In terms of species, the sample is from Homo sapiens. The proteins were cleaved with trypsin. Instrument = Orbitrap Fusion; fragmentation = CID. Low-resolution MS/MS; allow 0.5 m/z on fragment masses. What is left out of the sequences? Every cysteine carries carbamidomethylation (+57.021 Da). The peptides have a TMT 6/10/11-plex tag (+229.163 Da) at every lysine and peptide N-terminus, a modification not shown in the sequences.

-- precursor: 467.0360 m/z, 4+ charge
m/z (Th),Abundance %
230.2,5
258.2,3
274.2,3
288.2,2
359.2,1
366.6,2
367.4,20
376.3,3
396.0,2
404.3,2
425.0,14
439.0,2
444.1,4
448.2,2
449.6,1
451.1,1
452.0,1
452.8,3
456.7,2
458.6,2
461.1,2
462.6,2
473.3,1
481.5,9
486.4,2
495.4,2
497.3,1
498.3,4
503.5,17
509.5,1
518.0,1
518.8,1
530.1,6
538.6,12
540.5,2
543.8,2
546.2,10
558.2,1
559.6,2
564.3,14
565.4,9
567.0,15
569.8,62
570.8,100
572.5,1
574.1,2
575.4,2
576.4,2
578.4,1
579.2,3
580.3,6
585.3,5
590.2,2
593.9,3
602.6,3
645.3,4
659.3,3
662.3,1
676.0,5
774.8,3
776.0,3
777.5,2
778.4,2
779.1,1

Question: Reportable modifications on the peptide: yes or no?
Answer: No, nothing to report.

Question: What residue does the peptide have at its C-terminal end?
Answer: Lysine (K).

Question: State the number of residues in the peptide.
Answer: It has 9 residues.

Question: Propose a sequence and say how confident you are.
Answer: ERFQNLDKK (99%)

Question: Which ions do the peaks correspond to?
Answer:
- 367.4: y2(2+)
- 567.0: b7(2+)
- 425.0: y3(2+)
- 538.6: y5(2+)
- 481.5: y4(2+)
- 676.0: y7(2+)
- 498.3: b2-NH3
- 645.3: b3-NH3
- 376.3: y1
- 452.8: b5(2+)
- 602.6: y6(2+)

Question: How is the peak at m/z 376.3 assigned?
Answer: m/z 376.3 is labelled y1, which refers to the last residue (K), charge 1+.

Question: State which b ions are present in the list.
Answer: b5 and b7.

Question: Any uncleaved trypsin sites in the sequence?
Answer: 2, on the C-terminal side of R2 and K8.